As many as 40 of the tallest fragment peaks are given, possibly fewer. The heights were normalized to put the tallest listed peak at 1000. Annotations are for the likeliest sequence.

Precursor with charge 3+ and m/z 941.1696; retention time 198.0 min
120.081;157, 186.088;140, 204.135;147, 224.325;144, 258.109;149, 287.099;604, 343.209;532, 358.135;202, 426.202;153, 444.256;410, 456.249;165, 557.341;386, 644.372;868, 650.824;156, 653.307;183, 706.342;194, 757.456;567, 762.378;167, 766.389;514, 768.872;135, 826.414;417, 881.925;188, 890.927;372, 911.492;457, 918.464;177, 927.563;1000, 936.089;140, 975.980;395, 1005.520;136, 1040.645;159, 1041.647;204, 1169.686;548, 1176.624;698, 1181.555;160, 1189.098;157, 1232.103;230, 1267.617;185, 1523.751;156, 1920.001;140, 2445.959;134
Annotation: 343.209 is y3 +PAR; 444.256 is y4 +T; 557.341 is y5 +L; 644.372 is y6 +S; 757.456 is y7 +L; 927.563 is y9 +GI; 1040.645 is y10 +L; 1169.686 is y11 +E; 426.202 is b4; 1181.555 is b10; 1523.751 is b13 +TQL; 762.378 is b13++; 826.414 is b14++ +Q; 890.927 is b15++ +E; 975.980 is b17++ +LG; 881.925 is b15-H2O++; 258.109 is internal EQ; 120.081 is imm F; 1041.647 is y10 M+1
Peptide matches:
#1 DPNVTEQHFLTQLQELGILSLTPAR at M+1, 90%
Elemental formula: C125H202N34O40
Calculated monoisotopic mass: 2819.4818 Da
Intensity explained: 58%
Bonds covered: 12 of 24
Source protein: NEDD4-binding protein 1 (N4BP1, O75113)
Residues: 669-693
Organism: Homo sapiens
Order taken from the database: D1-V4, T5-L10, T11-L13, P23-R25

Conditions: Species: Homo sapiens. Recorded for this sample: material: cells; strain: 143B.TK- and its rho0 derivative (mixed); method: SILAC labelling, Q Exactive; silac mix: rho0 cells versus parental 143B.TK- cells. Protease for the digest: trypsin. Tandem mass spectra were obtained by HCD.